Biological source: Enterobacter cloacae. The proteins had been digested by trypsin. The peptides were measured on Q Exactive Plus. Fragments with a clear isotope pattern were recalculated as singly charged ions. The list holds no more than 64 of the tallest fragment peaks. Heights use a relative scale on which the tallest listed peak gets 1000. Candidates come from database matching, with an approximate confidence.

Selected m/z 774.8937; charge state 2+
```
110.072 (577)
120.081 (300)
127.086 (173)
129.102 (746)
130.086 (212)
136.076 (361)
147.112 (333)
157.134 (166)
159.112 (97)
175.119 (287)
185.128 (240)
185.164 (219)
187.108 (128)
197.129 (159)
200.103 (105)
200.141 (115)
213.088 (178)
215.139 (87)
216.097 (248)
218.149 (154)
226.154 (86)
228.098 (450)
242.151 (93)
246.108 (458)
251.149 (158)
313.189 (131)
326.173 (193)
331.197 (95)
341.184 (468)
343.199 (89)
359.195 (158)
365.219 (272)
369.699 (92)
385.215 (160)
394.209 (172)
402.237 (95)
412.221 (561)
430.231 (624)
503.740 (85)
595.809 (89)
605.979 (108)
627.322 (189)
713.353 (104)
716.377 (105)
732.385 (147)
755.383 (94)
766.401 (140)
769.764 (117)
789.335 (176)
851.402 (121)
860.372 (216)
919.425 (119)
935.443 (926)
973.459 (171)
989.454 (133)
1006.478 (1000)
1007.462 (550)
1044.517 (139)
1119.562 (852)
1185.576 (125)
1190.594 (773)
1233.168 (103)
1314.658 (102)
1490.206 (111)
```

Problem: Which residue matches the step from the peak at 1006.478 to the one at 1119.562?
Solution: A gap of 113.084 fits leucine or isoleucine (L/I), residue mass 113.084.

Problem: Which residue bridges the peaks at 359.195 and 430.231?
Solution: Observed difference: 71.036. Matching residue: alanine (A). Residue mass: 71.037.

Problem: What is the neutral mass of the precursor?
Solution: By the relation M = (m/z − 1.00728) × 2, M is 1547.773 Da.

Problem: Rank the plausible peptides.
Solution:
  SGTLAIAGNHFDFAK, near certain, 99%

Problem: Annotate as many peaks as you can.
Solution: 1006.48 y(9), 935.44 y(8), 1119.56 y(10), 1190.59 y(11), 129.10 y(1)-H2O, 430.23 b(5), 110.07 immonium H, 412.22 b(5)-H2O, 341.18 b(4)-H2O, 246.11 b(3), 228.10 b(3)-H2O, 147.11 y(1), 120.08 immonium F, 365.22 y(3), 185.13 int LA, 130.09 y(1)-NH3, 627.32 y(5), 157.13 int LA-CO, 197.13 int TL-H2O, 359.20 b(4), 218.15 y(2), 989.45 y(9)-NH3, 313.19 int AIAG, 200.14 y(2)-H2O, 331.20 a(4), 402.24 a(5), 242.15 int IAG, 595.81 y(11)^2, 343.20 int GTLA, 215.14 int TL, 503.74 y(9)^2

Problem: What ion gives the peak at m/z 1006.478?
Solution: The peak at m/z 1006.478 belongs to y(9), i.e. the last 9 residues (AGNHFDFAK), charge 1+.

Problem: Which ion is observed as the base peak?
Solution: The peak at m/z 1006.478 is assigned to y(9), which represents the last 9 residues (AGNHFDFAK), charge 1+.

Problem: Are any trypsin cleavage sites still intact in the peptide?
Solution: None were missed.

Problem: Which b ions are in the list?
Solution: b3, b4 and b5.